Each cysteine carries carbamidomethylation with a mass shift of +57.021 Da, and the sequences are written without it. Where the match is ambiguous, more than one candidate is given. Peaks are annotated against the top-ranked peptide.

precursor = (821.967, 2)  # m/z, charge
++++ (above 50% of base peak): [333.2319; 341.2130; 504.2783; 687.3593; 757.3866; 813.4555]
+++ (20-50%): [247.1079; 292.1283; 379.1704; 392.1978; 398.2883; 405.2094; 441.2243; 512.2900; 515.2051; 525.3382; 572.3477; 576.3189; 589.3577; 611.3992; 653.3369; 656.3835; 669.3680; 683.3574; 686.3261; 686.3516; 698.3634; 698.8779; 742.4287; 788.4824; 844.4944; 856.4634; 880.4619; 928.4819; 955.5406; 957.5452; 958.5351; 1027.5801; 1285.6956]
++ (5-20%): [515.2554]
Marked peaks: y4+ at 512.2900, y6+ at 686.3516, y7+ at 757.3866, y8+ at 856.4634, y9+ at 955.5406, b3+ at 341.2130, b4+ at 504.2783, y12-NH3+ at 1285.6956, b10-NH3+ at 1027.5801, parent-NH3++ at 813.4555, int. IQY at 405.2094
Proposed sequence: VIQYLAVVASSHKGK[+43.0058]
How sure: 60%
Competing matches: VIQYLAVVASSHK[+43.0058]GK (25%)
From protein: Myosin-11 (Myh11, O08638)
Species: Mus musculus
Precursor neutral mass: 1641.919 Da

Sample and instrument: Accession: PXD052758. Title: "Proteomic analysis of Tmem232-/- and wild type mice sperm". The sample comes from Mus musculus. Experimental condition: material: sperm from caudal epididymis; time: 8 weeks old; multiplexed genotypes: Tmem232 knockout and wild type. Digest: trypsin. MS used: timsTOF Pro. These are deconvoluted peaks, so an ion of higher charge, the precursor included, can appear at its 1+ m/z.